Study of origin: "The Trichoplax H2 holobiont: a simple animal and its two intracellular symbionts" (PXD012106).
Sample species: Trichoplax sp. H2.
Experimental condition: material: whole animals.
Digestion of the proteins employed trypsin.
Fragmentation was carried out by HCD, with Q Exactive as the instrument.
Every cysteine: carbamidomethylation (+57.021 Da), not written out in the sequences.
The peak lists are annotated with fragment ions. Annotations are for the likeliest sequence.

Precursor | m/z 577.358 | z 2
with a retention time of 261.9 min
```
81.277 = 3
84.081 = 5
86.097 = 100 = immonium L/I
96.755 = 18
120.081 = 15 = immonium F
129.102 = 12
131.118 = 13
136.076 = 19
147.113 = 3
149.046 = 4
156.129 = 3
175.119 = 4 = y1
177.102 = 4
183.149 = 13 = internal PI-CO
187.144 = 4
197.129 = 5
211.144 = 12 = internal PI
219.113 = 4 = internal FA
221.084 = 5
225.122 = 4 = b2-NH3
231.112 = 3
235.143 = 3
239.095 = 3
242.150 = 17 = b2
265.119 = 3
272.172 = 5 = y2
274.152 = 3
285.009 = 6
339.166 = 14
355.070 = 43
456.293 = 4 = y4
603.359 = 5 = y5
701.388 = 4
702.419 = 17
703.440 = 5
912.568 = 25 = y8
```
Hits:
- LQPIVFALPR: firm, 99%
Mods: none | Molecular formula: C56H92N14O12 | Intensity explained: 51% | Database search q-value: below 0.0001 | Neutral mass: 1152.701 Da